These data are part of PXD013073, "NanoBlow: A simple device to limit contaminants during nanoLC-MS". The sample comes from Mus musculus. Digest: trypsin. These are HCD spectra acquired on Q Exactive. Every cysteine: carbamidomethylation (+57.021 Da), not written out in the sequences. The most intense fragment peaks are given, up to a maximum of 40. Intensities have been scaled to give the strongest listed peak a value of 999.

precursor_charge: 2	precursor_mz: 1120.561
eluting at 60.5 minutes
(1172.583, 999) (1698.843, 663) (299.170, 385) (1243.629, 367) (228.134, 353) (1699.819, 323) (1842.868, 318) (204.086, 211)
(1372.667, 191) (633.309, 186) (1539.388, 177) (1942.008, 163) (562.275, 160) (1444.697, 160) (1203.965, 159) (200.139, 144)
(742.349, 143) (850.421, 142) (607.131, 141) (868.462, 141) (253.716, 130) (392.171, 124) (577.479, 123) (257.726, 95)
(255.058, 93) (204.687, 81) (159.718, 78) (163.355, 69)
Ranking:
- NLAVGSPSAAEAPGSAQVAGLCGR	90%
Calculated mass: 2239.1015 Da | Share of listed intensity explained: 64% | Backbone bonds with an ion: 10 of 23 | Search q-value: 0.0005 | Species: Mus musculus | Neutral mass: 2239.107 Da | Specificity: one end was not made by the enzyme | Order not fixed by the main ion series: N1-L2, G5-S6, P7-A10, P13-V18, G20-L21, C22-R24
Annotation: a2+ (200.139) | b2+ (228.134) | b3+ (299.170) | y3+ (392.171) | y5+ (562.275) | y6+ (633.309) | b10+ (868.462) | y12+ (1172.583) | y13+ (1243.629) | y14+ (1372.667) | y18+ (1698.843) | y20+ (1842.868)